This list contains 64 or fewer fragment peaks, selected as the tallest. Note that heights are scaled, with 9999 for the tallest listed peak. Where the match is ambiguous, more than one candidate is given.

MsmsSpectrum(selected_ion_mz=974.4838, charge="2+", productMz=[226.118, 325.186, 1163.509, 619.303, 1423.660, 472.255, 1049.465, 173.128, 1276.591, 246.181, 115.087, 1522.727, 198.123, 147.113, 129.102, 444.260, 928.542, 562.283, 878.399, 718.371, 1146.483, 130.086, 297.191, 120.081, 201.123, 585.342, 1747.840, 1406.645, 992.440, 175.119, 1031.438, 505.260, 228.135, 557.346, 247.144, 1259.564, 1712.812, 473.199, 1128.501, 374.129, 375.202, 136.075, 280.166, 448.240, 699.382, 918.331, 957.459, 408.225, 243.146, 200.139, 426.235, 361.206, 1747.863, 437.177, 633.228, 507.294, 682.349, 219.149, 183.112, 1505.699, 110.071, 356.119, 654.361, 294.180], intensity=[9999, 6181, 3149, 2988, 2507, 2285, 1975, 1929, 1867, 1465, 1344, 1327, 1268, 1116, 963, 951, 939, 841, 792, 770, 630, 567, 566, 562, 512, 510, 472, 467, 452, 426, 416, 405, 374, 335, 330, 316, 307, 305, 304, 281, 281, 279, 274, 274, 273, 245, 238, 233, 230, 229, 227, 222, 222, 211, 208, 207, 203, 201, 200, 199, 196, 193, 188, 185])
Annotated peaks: 120.081 [imm F], 129.102 [y1-H2O], 130.086 [y1-NH3], 147.113 [y1], 173.128 [a2], 183.112 [b2-H2O], 198.123 [internal PQ-CO], 200.139 [internal QV-CO], 201.123 [b2], 219.149 [internal VF-CO], 226.118 [internal PQ], 228.135 [internal QV], 246.181 [y2], 247.144 [internal VF], 280.166 [b3-H2O], 325.186 [internal VPQ], 361.206 [y3], 375.202 [internal QVF], 408.225 [b4-H2O], 426.235 [b4], 448.240 [y4], 472.255 [internal PQVF], 505.260 [y5], 507.294 [b5-H2O], 562.283 [y6], 585.342 [internal PQVFI], 619.303 [y7], 654.361 [b6-H2O], 699.382 [internal PQVFIN], 718.371 [y8], 878.399 [y9], 992.440 [y10], 1049.465 [y11], 1146.483 [y12-NH3], 1163.509 [y12], 1259.564 [y13-NH3], 1276.591 [y13], 1406.645 [y14-NH3], 1423.660 [y14], 1505.699 [y15-NH3], 1522.727 [y15], 1747.840 [y17]
Assignment: TVPQVFINGNC[+57.0215]VGGGSDVK
Chance of being right: 0.99
Runners-up: none
Modified residues: carbamidomethylation on C11
Elemental formula: C83H134N24O28S
Monoisotopic mass: 1946.9520 Da
Share of listed intensity explained: 85%
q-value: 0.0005

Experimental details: The study's record names Spodoptera frugiperda and Trichoplusia ni. Conditions of this sample: strain: Sf21; material: cells; extract: tryptic peptides, high pH reversed-phase prefractionated; method: MaxQuant Andromeda peak list, HCD FTMS. Proteins were cut into peptides with trypsin. Processing: isotope clusters collapsed and converted to charge 1; other peaks left as measured.